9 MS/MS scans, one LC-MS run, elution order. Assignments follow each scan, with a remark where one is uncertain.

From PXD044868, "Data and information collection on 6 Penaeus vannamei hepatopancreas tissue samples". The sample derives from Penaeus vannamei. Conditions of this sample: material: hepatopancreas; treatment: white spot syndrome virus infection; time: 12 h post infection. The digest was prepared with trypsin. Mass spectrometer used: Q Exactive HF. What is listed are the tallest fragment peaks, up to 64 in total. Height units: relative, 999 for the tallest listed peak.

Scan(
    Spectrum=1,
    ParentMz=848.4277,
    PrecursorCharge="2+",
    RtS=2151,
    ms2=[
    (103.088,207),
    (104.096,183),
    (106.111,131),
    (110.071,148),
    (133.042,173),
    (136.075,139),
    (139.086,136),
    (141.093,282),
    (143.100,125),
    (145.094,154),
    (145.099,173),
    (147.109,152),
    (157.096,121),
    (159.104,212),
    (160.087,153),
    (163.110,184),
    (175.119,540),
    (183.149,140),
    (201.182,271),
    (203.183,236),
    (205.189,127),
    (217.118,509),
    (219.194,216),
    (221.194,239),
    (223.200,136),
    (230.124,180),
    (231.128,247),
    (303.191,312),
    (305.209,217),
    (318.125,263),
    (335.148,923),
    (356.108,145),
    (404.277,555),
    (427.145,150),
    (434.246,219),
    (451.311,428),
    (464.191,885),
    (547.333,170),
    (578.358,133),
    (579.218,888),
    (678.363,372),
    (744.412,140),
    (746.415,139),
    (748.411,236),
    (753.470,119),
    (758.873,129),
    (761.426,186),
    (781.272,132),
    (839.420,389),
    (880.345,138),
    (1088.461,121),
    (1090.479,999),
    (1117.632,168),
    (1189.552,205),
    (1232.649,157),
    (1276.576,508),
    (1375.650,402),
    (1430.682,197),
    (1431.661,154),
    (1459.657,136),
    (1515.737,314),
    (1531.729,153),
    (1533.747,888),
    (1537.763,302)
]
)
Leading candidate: no peptide assigned

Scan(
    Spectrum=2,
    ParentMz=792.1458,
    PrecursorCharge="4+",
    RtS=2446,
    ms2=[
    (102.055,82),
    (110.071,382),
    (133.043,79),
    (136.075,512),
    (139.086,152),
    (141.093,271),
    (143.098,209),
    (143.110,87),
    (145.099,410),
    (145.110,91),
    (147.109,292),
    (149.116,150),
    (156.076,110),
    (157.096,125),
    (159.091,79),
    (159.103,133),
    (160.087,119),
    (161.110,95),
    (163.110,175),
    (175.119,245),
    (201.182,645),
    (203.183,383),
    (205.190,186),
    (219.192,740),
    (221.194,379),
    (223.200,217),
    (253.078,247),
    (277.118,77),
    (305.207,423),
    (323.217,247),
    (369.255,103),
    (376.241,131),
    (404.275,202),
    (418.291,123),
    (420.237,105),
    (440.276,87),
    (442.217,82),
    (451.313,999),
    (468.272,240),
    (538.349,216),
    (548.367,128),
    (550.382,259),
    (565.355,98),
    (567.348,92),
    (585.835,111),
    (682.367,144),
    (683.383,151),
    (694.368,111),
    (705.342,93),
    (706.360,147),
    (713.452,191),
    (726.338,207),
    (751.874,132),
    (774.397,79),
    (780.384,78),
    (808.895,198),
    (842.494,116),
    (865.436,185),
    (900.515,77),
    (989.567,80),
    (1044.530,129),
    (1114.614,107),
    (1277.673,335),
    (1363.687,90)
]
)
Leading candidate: (itraq8)-K(itraq8)FGNN(deam)GC(cam)N(deam)GGLM(ox)DNAFEYVK(itraq8)
Certainty: strong
Next best: (itraq8)-K(itraq8)FGN(deam)NGC(cam)N(deam)GGLM(ox)DNAFEYVK(itraq8) (very weak)
Annotation for the first candidate: 451.313 y1; 550.382 y2; 713.452 y3; 842.494 y4; 989.567 y5; 369.255 b1 2+; 585.835 b5 2+; 694.368 b7 2+; 751.874 b8 2+; 780.384 b9 2+; 808.895 b10 2+; 865.436 b11 2+; 102.055 imm. E; 133.043 imm. C(cam); 136.075 imm. Y

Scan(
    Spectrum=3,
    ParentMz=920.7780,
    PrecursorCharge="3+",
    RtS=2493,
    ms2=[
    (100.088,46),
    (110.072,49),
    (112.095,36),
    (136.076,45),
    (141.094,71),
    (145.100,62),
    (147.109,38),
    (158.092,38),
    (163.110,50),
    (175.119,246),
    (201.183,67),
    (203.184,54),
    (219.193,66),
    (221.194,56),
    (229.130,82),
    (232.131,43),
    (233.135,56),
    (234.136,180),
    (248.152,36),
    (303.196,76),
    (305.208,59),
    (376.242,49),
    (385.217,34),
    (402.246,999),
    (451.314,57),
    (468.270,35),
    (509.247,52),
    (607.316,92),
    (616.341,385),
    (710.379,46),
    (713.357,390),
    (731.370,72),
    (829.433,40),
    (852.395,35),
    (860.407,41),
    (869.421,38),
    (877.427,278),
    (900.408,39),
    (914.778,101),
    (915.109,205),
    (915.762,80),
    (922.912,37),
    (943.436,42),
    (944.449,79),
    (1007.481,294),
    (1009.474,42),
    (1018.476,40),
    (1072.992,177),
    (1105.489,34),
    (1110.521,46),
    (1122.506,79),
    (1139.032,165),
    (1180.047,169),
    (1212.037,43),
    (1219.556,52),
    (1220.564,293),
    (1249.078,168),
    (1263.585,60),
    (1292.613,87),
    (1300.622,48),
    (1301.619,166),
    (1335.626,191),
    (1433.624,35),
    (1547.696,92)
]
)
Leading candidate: (itraq8)-YGGQFP(ox)SRPDNVDFEDVDGVAR
Certainty: weak
Annotation: 175.119 y1; 402.246 y4; 616.341 y6; 731.370 y7; 860.407 y8; 1007.481 y9; 1122.506 y10; 1335.626 y12; 1547.696 y14; 852.395 y15 2+; 468.270 b1; 710.379 b4; 607.316 b8 2+; 713.357 b10 2+; 877.427 b13 2+; 1072.992 b16 2+; 1180.047 b18 2+; 158.092 y1-NH3; 229.130 y2-NH3; 385.217 y4-NH3; 1105.489 y10-NH3; 1433.624 y13-NH3; 943.436 y17-H2O 2+; 1249.078 b20-H2O 2+; 914.778 prec-H2O 3+; 915.109 prec-NH3 3+; 136.076 imm. Y

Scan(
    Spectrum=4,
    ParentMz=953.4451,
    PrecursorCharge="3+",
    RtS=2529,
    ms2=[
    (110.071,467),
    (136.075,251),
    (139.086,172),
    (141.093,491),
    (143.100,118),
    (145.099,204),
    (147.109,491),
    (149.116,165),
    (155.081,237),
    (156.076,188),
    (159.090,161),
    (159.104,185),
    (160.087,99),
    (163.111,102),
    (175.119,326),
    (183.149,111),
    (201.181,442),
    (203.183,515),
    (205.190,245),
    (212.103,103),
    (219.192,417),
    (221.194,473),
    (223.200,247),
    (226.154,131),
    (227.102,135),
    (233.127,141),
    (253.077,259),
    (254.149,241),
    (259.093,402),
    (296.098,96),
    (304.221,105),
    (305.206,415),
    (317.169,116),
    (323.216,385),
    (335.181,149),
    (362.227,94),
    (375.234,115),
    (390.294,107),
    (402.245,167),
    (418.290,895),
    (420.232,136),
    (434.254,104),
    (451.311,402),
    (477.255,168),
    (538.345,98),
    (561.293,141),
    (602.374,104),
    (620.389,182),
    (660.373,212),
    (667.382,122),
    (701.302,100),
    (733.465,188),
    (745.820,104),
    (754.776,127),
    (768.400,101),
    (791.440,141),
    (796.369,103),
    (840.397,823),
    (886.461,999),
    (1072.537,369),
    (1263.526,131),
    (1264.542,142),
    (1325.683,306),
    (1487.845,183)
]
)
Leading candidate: (itraq8)-N(deam)YNTM(ox)GTADQDPGVWPEVGEISR as its M+1 isotope
Certainty: weak
Next best: (itraq8)-NYN(deam)TM(ox)GTADQDPGVWPEVGEISR as its M+1 isotope (very weak); (itraq8)-N(deam)YN(deam)TM(ox)GTADQDPGVWPEVGEISR (very weak)
Annotation for the first candidate: 175.119 y1; 375.234 y3; 561.293 y5; 660.373 y6; 886.461 y8; 1072.537 y9; 1325.683 y12; 420.232 b1; 136.075 imm. Y; 159.090 imm. W

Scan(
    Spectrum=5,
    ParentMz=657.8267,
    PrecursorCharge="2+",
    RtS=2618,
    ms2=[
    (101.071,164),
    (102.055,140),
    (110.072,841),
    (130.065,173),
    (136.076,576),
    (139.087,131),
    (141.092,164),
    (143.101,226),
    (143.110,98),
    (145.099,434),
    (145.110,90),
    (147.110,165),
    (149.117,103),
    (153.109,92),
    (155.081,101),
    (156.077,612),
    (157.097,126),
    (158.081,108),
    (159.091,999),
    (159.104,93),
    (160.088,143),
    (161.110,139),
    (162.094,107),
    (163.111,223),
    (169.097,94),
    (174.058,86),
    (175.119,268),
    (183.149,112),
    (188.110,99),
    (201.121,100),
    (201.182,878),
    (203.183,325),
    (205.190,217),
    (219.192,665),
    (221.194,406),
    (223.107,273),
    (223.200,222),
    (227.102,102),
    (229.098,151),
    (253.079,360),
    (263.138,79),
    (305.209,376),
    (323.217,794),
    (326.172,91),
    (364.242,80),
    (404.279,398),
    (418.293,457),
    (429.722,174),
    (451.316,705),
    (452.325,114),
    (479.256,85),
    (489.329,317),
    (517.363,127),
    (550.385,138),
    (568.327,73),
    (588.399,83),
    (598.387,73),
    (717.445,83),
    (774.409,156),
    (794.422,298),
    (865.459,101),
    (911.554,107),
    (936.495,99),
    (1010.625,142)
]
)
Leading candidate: SYQAAPEVFFR
Certainty: moderate
Annotation: 175.119 y1; 568.327 y4; 794.422 y6; 865.459 y7; 936.495 y8; 223.107 a2; 101.071 imm. Q; 102.055 imm. E; 136.076 imm. Y

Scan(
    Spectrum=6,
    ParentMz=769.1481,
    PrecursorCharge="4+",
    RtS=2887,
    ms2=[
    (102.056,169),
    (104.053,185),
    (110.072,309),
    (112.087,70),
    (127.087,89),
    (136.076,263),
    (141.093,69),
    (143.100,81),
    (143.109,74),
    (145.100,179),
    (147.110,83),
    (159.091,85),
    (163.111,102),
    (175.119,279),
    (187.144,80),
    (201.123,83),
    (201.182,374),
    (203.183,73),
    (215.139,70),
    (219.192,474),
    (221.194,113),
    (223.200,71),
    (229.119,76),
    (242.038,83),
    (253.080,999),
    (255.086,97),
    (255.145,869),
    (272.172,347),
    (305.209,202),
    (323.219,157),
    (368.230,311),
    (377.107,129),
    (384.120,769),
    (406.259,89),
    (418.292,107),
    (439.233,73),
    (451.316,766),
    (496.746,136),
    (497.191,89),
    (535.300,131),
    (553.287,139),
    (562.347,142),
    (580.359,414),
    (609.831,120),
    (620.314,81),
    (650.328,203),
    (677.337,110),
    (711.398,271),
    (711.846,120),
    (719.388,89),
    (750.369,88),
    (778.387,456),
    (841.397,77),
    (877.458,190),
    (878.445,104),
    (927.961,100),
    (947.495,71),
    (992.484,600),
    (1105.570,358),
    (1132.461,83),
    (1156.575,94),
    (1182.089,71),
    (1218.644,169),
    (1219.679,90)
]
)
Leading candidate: (itraq8)-TEN(deam)QVDLLVVYAHEGGTTEMEK(itraq8) as its M+1 isotope
Certainty: strong
Annotation: 451.316 y1; 580.359 y2; 711.398 y3; 1156.575 y8; 711.846 y10 2+; 927.961 y14 2+; 406.259 b1; 535.300 b2; 650.328 b3; 778.387 b4; 877.458 b5; 992.484 b6; 1105.570 b7; 1218.644 b8; 562.347 y2-H2O; 102.056 imm. E; 104.053 imm. M; 110.072 imm. H; 136.076 imm. Y; 305.209 cleaved tag

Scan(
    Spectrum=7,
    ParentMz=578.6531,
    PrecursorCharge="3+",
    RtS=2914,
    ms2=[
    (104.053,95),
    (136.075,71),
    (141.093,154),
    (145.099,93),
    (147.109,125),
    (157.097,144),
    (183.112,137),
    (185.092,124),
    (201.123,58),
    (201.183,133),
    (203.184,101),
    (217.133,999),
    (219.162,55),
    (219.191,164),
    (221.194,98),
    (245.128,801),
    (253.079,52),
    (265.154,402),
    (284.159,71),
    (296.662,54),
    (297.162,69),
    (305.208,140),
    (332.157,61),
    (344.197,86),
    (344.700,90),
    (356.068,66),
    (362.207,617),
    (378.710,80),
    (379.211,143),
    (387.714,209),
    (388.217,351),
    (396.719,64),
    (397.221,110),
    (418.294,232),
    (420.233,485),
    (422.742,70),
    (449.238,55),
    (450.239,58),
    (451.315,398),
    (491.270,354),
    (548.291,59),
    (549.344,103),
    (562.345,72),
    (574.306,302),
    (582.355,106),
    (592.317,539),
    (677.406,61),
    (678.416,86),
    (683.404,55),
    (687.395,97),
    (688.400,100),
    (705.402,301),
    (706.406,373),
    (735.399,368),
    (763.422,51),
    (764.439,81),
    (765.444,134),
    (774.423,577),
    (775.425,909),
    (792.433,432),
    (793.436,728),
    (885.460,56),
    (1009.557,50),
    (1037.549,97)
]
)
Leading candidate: (itraq8)-LMADISDTMK(itraq8) as its M+1 isotope
Certainty: strong
Annotation: 451.315 y1; 582.355 y2; 683.404 y3; 885.460 y5; 418.294 b1; 735.399 b4; 104.053 imm. M; 305.208 cleaved tag

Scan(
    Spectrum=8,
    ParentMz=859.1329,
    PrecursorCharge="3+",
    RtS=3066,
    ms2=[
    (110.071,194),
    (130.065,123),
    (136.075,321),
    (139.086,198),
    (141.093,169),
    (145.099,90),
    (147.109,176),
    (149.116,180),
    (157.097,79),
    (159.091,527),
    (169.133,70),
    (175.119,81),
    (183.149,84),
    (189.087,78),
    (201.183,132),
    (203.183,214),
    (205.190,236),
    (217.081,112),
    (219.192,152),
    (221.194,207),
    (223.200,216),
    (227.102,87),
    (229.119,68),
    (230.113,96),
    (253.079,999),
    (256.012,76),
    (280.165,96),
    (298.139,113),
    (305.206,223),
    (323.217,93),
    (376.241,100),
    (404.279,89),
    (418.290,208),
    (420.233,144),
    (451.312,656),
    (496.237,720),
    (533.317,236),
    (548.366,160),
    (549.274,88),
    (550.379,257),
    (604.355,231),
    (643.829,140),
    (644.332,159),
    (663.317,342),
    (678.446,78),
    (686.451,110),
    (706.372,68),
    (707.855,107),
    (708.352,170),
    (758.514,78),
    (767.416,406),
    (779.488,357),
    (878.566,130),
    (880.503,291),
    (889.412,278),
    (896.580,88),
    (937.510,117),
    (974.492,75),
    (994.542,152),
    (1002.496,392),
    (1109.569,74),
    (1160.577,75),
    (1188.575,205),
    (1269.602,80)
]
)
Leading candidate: (itraq8)-LDAYINN(deam)C(cam)LN(deam)SLVTQVK(itraq8)
Certainty: moderate
Next best: (itraq8)-LDAYINN(deam)C(cam)LNSLVTQVK(itraq8) as its M+1 isotope (very weak)
Annotation for the first candidate: 451.312 y1; 550.379 y2; 678.446 y3; 779.488 y4; 878.566 y5; 418.290 b1; 533.317 b2; 604.355 b3; 767.416 b4; 880.503 b5; 994.542 b6; 1109.569 b7; 1269.602 b8; 136.075 imm. Y

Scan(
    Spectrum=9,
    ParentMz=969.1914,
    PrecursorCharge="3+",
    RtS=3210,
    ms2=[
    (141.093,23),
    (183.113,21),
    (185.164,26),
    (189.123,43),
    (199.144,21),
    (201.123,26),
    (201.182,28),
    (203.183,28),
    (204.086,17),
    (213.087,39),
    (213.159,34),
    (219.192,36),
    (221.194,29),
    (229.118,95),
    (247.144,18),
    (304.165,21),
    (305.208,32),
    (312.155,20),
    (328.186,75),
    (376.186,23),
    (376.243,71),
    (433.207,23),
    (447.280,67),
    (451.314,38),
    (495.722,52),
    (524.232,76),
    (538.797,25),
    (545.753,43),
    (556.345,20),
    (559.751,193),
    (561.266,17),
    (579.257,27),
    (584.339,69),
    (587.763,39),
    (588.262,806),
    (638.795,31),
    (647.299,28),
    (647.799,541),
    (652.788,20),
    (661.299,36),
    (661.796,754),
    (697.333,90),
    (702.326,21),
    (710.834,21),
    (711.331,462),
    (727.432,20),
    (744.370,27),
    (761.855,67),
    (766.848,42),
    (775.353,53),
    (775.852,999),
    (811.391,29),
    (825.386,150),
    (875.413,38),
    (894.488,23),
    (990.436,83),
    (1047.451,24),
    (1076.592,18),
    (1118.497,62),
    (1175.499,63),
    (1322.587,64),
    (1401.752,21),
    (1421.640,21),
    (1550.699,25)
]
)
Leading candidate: (itraq8)-KSSESAVTVPDVPSFETLFEK(itraq8)
Certainty: very weak
Annotation: 451.314 y1; 727.432 y3; 1401.752 y9; 894.488 b6; 1076.592 b8-H2O; 538.797 b8-H2O 2+